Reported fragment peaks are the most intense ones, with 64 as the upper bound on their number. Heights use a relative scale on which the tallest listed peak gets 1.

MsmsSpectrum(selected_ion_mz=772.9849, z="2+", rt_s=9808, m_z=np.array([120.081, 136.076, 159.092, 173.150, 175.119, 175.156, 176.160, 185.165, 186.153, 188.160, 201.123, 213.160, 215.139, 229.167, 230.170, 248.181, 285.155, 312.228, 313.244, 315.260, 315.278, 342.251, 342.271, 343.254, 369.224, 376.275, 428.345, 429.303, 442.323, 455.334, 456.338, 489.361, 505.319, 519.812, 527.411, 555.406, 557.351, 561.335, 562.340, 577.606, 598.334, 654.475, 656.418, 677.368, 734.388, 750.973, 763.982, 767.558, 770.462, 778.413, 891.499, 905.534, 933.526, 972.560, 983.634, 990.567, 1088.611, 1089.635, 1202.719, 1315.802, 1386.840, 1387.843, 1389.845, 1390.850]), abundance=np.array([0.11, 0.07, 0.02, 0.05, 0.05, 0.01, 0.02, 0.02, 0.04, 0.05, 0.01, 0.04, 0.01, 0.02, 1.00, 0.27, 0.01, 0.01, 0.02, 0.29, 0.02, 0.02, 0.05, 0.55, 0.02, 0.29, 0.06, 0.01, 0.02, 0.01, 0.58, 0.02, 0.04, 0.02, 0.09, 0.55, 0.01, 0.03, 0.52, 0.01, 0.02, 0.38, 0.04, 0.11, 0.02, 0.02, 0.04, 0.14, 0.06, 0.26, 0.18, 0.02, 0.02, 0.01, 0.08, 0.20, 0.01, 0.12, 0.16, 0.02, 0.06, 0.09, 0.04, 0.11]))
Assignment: [+229.1629]-ILVVITDGEK[+229.1629]
Est. probability: 99%
Also possible: -
Formula: C65[13C]8H127N13[15N]2O20; Bond coverage: 9 of 9; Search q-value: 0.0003; Protein: Integrin alpha-M (ITGAM, P11215); Protein positions: 252-261; Order not fixed by the main ion series: none
Assigned peaks: 230.170 [tag ion] | 456.338 [b(2)] | 555.406 [b(3)] | 343.254 [b(1)] | 562.340 [y(3)] | 654.475 [b(4)] | 315.260 [a(1)] | 376.275 [y(1)] | 778.413 [y(5)] | 990.567 [y(7)] | 891.499 [y(6)] | 1202.719 [y(9)] | 767.558 [b(5)] | 1089.635 [y(8)] | 677.368 [y(4)] | 527.411 [a(3)] | 983.634 [b(7)] | 428.345 [a(2)] | 763.982 [p-H2O 2+] | 505.319 [y(2)] | 213.160 [int(LV)] | 185.165 [int(LV-CO)] | 972.560 [y(7)-H2O] | 215.139 [int(IT)] | 312.228 [int(LVV)]

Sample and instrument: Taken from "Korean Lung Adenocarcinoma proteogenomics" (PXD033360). The sample material stems from Homo sapiens. The sample: material: lung tissue; clinical group: never-smoker lung adenocarcinoma without EGFR or ALK alteration; extract: tryptic peptides, high-pH reversed-phase fraction, global proteome; fraction: 18. Protein digestion was performed with trypsin. Fragment spectra were generated by HCD and measured on Q Exactive.